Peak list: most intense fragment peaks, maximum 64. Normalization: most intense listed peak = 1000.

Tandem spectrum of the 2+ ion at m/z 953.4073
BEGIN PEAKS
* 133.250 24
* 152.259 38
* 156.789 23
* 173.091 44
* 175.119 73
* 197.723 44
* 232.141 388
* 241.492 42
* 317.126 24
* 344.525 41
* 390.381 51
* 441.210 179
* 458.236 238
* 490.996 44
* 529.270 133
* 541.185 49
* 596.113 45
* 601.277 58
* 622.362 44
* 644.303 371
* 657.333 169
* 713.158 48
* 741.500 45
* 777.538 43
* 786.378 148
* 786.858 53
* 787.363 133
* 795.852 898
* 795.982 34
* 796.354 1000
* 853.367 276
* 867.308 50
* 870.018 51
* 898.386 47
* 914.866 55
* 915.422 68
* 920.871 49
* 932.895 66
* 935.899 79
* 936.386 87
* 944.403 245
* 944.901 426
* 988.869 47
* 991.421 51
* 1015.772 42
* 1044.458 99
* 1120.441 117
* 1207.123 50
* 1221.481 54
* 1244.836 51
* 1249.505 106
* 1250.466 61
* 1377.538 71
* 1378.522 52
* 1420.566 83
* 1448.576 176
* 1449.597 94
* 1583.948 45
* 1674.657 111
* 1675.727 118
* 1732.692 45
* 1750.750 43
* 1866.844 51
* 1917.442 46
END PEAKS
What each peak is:
ion	m/z
y1+ +R	175.119
y2+ +G	232.141
y4+ +PE	458.236
y5+ +A	529.270
y6+ +Q	657.333
y7+ +E	786.378
y8+ +E	915.422
y9+ +E	1044.458
y11++ +SR	644.303
y14++ +SSE	795.852
y15++ +D	853.367
b10+	1120.441
b12+ +EQ	1377.538
b13+ +A	1448.576
b15+ +PE	1674.657
y4-NH3+	441.210
y8-NH3+	898.386
y14-H2O++	786.858
a2+	173.091
precursor-H2O++	944.403
precursor-NH3++	944.901
y14++ M+1	796.354
Leading candidate: AEDSSESREEEQAPEGR
How sure: almost certain
Mods: none | Chemical formula: C73H116N24O36 | Theoretical neutral mass: 1904.7984 Da | Intensity explained: 70% | Bonds covered: 11 of 16 | Neutral mass: 1904.800 Da | Stretches of unproven order: A1-E2, S4-E6, S7-R8, P14-E15

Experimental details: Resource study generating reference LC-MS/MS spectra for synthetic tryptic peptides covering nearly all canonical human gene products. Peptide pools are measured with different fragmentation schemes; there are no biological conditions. Sample conditions: run type: standard. MS/MS fragmentation: HCD. Sample: chemically synthesised peptides.